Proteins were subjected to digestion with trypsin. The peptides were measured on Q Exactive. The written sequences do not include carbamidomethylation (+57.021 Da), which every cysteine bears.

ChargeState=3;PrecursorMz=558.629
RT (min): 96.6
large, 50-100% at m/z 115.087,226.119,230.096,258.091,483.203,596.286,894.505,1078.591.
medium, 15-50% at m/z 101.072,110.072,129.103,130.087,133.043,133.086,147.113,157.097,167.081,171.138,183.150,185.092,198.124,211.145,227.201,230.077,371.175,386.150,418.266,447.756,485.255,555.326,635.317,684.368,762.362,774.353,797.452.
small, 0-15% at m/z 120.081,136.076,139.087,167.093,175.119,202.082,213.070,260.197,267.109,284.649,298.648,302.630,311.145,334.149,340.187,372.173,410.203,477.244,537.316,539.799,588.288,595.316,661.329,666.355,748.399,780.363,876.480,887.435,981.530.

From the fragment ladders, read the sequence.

Precursor m/z = 558.629, charge = 3+, neutral mass = 1672.865 Da.

Here is the y series, read from the C-terminus and starting from water plus a proton (19.018):
y1 147.113: +128.095 = K
y2 260.197: +113.084 = L/I
y4 418.266: +158.069 = maybe A + S, or G + T; order not shown
y5 555.326: +137.060 = H
y6 684.368: +129.042 = E
y7 797.452: +113.084 = L/I
y8 894.505: +97.053 = P
y9 981.530: +87.025 = S
y10 1078.591: +97.061 = P
Step from the last y ion to MH+: 595.28 = a gap of unknown composition

The b ions, taken from the N-terminus, build up from a proton (1.007):
b2 211.145: +210.138 = maybe L/I + P; order not shown
b3 371.175: +160.030 = C(+57.02)
b5 596.286: +225.111 = maybe P + Q; order not shown

From these steps alone: [210.138]C[225.111]PSPLEH[158.069]LK. L is written for L/I.

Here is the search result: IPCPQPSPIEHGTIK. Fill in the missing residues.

IP weighs 210.137, for the gap of 210.138.
PQ weighs 225.111, for the gap of 225.111.
GT weighs 158.069, for the gap of 158.069.
The peptide's calculated mass is 1672.861 Da.

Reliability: 0.98
Assignments:
m/z 101.072: imm Q
m/z 110.072: imm H
m/z 129.103: y1-H2O
m/z 130.087: y1-NH3
m/z 133.043: imm C(cam)
m/z 147.113: y1
m/z 157.097: internal-PS-CO
m/z 167.081: internal-PS-H2O
m/z 183.150: a2
m/z 185.092: internal-PS
m/z 198.124: internal-PQ-CO
m/z 211.145: b2
m/z 226.119: internal-PQ
m/z 230.096: internal-PC-CO
m/z 258.091: internal-PC
m/z 260.197: y2
m/z 267.109: internal-EH
m/z 340.187: internal-PIE
m/z 371.175: b3
m/z 386.150: internal-CPQ
m/z 410.203: internal-PQPS
m/z 418.266: y4
m/z 447.756: y8++
m/z 477.244: internal-PIEH
m/z 483.203: internal-PCPQ
m/z 537.316: y5-H2O
m/z 539.799: y10++
m/z 555.326: y5
m/z 595.316: y11-NH3++
m/z 596.286: b5
m/z 635.317: internal-PIEHGT
m/z 661.329: internal-PSPIEH
m/z 666.355: y6-H2O
m/z 684.368: y6
m/z 762.362: b7-H2O
m/z 797.452: y7
m/z 894.505: y8
m/z 981.530: y9
m/z 1078.591: y10